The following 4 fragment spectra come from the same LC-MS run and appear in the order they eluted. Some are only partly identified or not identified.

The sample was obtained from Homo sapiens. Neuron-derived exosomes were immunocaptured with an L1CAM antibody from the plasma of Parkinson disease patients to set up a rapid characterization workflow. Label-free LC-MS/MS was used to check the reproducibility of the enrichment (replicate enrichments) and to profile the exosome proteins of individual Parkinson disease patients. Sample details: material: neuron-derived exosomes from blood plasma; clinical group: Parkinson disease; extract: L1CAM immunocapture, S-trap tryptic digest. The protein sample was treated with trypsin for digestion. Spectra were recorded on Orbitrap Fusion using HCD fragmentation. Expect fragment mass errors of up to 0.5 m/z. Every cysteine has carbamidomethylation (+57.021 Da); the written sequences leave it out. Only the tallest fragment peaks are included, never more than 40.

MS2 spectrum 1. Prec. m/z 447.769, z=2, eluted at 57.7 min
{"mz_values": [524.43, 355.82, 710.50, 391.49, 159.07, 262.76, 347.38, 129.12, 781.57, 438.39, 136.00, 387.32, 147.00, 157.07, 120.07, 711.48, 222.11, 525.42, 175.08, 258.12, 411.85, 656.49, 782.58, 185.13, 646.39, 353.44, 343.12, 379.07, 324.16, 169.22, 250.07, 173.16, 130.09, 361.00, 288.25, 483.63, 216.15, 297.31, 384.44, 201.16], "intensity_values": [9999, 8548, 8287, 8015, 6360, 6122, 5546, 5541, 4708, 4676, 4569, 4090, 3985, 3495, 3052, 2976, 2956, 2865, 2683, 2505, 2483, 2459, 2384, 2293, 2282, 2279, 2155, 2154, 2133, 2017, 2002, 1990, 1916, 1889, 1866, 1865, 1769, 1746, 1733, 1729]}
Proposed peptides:
1. IAWHVIR 90%
Monoisotopic mass: 893.5236 Da
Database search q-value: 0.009
Explained peaks:
* 175.08 = y_1+
* 288.25 = y_2+
* 387.32 = y_3+
* 524.43 = y_4+
* 262.76 = y_4++
* 710.50 = y_5+
* 355.82 = y_5++
* 781.57 = y_6+
* 391.49 = y_6++
* 185.13 = b_2+
* 361.00 = b_6++
* 157.07 = a_2+ or y_1-H2O+
* 159.07 = W immonium
* 525.42 = y_4+ 13C
* 711.48 = y_5+ 13C
* 782.58 = y_6+ 13C

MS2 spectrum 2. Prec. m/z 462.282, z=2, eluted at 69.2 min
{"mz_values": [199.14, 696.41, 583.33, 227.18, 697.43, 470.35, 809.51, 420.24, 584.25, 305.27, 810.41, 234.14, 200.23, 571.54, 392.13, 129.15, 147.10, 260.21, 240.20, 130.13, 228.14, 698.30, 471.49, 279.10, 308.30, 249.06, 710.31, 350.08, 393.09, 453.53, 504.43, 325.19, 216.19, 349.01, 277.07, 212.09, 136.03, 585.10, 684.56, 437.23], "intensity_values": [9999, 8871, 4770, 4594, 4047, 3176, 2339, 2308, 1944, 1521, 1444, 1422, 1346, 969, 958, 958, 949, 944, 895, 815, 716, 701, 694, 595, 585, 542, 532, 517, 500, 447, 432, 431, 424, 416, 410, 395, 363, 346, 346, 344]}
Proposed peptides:
1. EPLNPLLK 70%
2. something else 30%
Explained peaks:
* 147.10 = y_1+
* 260.21 = y_2+
* 470.35 = y_4+
* 697.43 = y_6+
* 227.18 = b_2+
* 129.15 = y_1-H2O+
* 437.23 = b_4-NH3+
* 199.14 = a_2+
* 471.49 = y_4+ 13C
* 698.30 = y_6+ 13C

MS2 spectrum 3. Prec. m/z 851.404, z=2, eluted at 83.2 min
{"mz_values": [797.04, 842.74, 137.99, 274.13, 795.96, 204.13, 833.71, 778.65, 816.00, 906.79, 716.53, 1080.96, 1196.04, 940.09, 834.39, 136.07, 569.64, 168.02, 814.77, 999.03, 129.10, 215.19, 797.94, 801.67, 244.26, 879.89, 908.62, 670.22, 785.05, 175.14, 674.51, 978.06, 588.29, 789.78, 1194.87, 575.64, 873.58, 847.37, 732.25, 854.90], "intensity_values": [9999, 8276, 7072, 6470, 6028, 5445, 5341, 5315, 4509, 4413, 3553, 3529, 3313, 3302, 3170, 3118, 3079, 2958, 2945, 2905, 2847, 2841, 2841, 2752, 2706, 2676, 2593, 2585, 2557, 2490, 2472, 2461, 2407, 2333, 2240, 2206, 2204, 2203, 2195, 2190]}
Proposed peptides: not identified

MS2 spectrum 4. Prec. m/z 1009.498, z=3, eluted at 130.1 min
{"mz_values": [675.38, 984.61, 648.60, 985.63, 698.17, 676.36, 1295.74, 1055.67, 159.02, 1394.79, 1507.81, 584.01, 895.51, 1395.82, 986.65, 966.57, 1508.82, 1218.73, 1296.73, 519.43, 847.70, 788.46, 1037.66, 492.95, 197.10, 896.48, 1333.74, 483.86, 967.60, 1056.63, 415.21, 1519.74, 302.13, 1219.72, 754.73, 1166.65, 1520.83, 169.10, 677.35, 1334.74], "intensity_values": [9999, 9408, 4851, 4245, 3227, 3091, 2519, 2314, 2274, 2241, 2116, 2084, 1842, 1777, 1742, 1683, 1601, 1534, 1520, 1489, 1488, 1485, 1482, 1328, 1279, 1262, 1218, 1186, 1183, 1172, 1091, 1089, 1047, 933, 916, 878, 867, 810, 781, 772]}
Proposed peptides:
1. RWEYFIAAEEVIWDYAPVIPANMDK 99%
Monoisotopic mass: 3025.4684 Da
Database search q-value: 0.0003
Explained peaks:
* 197.10 = y_3++
* 675.38 = y_6+
* 788.46 = y_7+
* 984.61 = y_9+
* 492.95 = y_9++
* 1055.67 = y_10+
* 1218.73 = y_11+
* 1333.74 = y_12+
* 1519.74 = y_13+
* 895.51 = b_6+
* 966.57 = b_7+
* 483.86 = b_7++
* 519.43 = b_8++
* 1166.65 = b_9+
* 584.01 = b_9++
* 1295.74 = b_10+
* 648.60 = b_10++
* 1394.79 = b_11+
* 698.17 = b_11++
* 1507.81 = b_12+
* 754.73 = b_12++
* 847.70 = b_13++
* 1037.66 = b_8+ or y_10-H2O+
* 676.36 = y_6+ 13C
* 896.48 = b_6+ 13C
* 985.63 = y_9+ 13C
* 1056.63 = y_10+ 13C
* 1219.72 = y_11+ 13C
* 1296.73 = b_10+ 13C
* 1334.74 = y_12+ 13C
* 1395.82 = b_11+ 13C
* 1508.82 = b_12+ 13C
* 1520.83 = y_13+ 13C